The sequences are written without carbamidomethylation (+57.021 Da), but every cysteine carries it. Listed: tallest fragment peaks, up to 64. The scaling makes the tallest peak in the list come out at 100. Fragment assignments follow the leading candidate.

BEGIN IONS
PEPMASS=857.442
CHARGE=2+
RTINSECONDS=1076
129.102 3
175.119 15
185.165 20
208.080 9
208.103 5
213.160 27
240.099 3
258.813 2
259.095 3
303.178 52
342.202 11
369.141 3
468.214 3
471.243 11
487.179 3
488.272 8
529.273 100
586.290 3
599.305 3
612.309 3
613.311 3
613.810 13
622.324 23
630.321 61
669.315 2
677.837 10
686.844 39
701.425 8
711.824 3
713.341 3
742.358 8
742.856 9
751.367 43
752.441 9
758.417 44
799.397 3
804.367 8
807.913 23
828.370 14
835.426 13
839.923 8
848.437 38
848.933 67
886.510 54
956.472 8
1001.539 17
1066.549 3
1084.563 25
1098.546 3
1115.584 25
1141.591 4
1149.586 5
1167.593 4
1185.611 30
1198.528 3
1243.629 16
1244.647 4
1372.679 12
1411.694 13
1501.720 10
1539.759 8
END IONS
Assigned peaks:
ion	m/z
y1 +R	175.119
y2 +Q	303.178
y4 +PE	529.273
y5 +T	630.321
y6 +K	758.417
y7 +K	886.510
y8 +D	1001.539
y9 +N	1115.584
y10 +Q	1243.629
y10 2+	622.324
y11 +E	1372.679
y11 2+	686.844
y12 +E	1501.720
y12 2+	751.367
y13 2+ +L	807.913
b2 +VL	213.160
b3 +E	342.202
b4 +E	471.243
b5 +Q	599.305
b6 +N	713.341
b7 +D	828.370
b8 +K	956.472
b9 +K	1084.563
b10 +T	1185.611
b12 +PE	1411.694
b13 +Q	1539.759
y5-H2O	612.309
y9-NH3	1098.546
y10-H2O 2+	613.311
y10-NH3 2+	613.810
y11-H2O 2+	677.837
y12-H2O 2+	742.358
y12-NH3 2+	742.856
y13-NH3 2+	799.397
b9-H2O	1066.549
b10-H2O	1167.593
a2	185.165
precursor-H2O 2+	848.437
precursor-NH3 2+	848.933
int(EQND)	487.179
Hits:
1) VLEEQNDKKTPEQR (confident)
Mods: none; Elemental formula: C71H120N22O27; Calculated monoisotopic mass: 1712.8693 Da; Intensity explained: 89%; Measured neutral mass: 1712.869 Da; Order taken from the database: P11-E12

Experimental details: Sample organism: Burkholderia sp. H5.7(2011). Two Burkholderia strains isolated from uranium-contaminated soil were grown in microcosms with or without uranyl nitrate to study how they cope with uranium stress. Cell proteomes from treated and untreated cultures at day 1, the time of maximum uranium depletion, were compared by label-free shotgun proteomics alongside genome sequencing. Cell pellets lysed in SDS buffer with freeze-thaw and bead beating; SDS-PAGE lanes cut into four sections, in-gel trypsin digestion; nanoLC C18 60 min gradient, Q Exactive HF data-dependent MS/MS; three technical replicates. Sample conditions: strain: SRS-46; genome: SAMN08567954; material: cells; treatment: untreated (no uranium); dose: 0 µM uranium; time: 1 day; medium: 4 M medium with 0.04% yeast extract. Digested with trypsin.